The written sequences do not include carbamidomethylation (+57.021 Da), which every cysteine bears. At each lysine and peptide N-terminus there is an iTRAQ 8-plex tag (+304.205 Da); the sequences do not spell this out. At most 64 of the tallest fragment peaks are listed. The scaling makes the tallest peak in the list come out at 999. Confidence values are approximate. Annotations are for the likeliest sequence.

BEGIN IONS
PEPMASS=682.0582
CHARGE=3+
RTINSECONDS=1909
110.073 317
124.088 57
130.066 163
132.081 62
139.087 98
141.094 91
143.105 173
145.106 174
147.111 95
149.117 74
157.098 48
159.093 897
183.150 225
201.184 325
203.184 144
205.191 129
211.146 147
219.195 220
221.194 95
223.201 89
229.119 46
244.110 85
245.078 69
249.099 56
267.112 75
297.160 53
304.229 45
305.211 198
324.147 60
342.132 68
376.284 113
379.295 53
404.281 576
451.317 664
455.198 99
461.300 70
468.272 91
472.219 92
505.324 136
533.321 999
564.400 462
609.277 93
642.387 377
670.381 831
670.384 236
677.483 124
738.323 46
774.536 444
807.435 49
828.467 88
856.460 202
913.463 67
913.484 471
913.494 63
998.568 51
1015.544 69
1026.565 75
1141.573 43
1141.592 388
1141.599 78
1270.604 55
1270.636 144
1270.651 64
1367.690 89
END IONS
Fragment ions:
y1	451.317
y2	564.400
y3	677.483
y4	774.536
b1	404.281
b2	533.321
b3	670.384
b4	856.460
b5	913.484
b6	1026.565
b7	1141.592
b8	1270.636
b9	1367.690
a1	376.284
a2	505.324
a3	642.387
a4	828.467
a6	998.568
internal PL-CO	183.150
internal PL	211.146
internal LD	229.119
internal WG	244.110
internal DE	245.078
internal HW	324.147
internal DEP	342.132
internal WGLD	472.219
immonium H	110.073
immonium W	159.093
cleaved tag	305.211
Proposed peptides:
1) VEHWGLDEPLLK	0.99
Modified residues: only the fixed ones
Calculated monoisotopic mass: 2043.1614 Da
Share of listed intensity explained: 66%
Order not shown by the fragments: none

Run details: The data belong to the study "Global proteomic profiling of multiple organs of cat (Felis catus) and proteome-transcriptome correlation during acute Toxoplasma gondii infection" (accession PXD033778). The origin of the sample is Felis catus. Conditions of this sample: time: 7 days post-infection. The digest was prepared with trypsin. Which instrument? TripleTOF 5600.